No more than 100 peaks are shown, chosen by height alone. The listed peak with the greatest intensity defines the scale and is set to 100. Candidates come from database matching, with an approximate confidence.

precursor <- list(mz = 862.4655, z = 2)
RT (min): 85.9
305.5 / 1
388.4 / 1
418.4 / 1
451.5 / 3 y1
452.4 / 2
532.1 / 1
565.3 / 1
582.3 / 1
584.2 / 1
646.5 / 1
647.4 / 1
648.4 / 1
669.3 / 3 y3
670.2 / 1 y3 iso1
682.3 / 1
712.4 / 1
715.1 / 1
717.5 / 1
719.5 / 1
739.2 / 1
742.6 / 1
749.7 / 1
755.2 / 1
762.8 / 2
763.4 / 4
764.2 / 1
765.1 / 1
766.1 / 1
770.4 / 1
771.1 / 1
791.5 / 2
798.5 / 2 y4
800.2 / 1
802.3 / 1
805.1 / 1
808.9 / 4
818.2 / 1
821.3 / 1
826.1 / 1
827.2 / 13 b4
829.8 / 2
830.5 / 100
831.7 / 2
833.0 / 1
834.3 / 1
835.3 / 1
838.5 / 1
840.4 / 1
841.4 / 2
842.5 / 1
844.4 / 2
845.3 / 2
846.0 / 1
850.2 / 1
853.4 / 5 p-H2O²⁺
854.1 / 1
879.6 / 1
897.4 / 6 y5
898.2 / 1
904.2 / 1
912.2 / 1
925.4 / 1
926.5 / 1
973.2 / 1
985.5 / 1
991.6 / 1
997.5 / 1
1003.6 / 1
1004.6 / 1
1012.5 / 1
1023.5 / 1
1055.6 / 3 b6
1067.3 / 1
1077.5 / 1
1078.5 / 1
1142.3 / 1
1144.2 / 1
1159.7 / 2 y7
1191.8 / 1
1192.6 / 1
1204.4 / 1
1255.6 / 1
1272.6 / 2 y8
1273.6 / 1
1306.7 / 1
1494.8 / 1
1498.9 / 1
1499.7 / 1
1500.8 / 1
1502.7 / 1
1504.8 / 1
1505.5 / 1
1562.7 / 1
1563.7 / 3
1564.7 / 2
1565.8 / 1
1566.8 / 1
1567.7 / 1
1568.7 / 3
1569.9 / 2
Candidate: [TMTpro]-M[Oxidation]IFDVESMK[TMTpro]
Reliability: 99%
Formula: C64[13C]14H128N12[15N]4O22S2
Calculated monoisotopic mass: 1722.9182 Da
Intensity explained: 17%
Cleavages seen: 6 of 8
Source protein: Poly [ADP-ribose] polymerase 1 (PARP1, P09874)
Protein positions: 675-683
Neutral mass: 1722.916 Da

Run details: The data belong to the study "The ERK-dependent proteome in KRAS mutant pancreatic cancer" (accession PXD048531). organism=Homo sapiens. Sample conditions: material: cultured cells; health: pancreatic ductal adenocarcinoma (KRAS mutant); extract: total peptides (global proteome); multiplexed conditions: SCH772984 1 uM vs vehicle (DMSO), 1 h and 24 h; fraction: 8. Digestion of the proteins employed trypsin. These are CID spectra acquired on Orbitrap Fusion Lumos. Fragments were measured at unit resolution, so match them within 0.5 m/z.